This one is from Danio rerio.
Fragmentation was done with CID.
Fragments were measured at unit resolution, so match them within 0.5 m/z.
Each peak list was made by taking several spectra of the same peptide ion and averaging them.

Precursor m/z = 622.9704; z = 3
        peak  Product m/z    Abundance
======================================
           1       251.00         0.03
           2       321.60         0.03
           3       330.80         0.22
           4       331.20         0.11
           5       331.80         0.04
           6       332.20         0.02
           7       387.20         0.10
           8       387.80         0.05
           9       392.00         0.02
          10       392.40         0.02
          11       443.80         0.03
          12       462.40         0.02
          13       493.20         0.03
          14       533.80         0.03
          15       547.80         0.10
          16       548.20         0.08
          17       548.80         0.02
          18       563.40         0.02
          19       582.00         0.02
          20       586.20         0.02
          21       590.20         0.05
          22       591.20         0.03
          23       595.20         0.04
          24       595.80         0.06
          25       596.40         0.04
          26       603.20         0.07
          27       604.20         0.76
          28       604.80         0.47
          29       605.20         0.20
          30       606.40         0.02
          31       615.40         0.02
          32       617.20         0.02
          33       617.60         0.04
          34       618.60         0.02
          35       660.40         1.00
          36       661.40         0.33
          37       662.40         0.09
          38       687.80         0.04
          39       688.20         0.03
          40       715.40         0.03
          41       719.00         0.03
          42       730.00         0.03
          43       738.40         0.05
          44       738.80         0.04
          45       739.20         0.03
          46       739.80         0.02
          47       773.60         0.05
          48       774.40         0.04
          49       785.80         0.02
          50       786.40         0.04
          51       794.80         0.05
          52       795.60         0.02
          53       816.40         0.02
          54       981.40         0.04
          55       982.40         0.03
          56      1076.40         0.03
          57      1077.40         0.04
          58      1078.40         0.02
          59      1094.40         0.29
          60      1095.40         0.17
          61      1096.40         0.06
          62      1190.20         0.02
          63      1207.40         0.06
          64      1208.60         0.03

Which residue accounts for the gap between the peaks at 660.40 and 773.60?
Delta = 113.20; match: leucine or isoleucine (L/I) (residue mass 113.08).

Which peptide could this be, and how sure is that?
DYLTGDNSDIIPTDTVK
ID confidence: 99%

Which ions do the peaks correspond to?
660.40 y6; 604.20 b11^2; 661.40 y6 M+1; 1094.40 b10; 330.80 y6^2; 1095.40 b10 M+1; 387.20 y7^2; 547.80 b10^2; 1207.40 b11; 738.40 y14^2; 794.80 y15^2; 773.60 y7; 981.40 b9; 687.80 y13^2; 1076.40 b10-H2O; 1208.60 b11 M+1; 443.80 y8^2; 493.20 b4; 251.00 a2

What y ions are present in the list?
y6, y7, y8, y13, y14 and y15.

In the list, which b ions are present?
b4, b9, b10 and b11.

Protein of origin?
Uricase (uox, Q6DG85), residues 51 to 67.

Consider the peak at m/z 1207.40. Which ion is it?
It is b11 at m/z 1207.40: the first 11 residues (DYLTGDNSDII), charge 1+.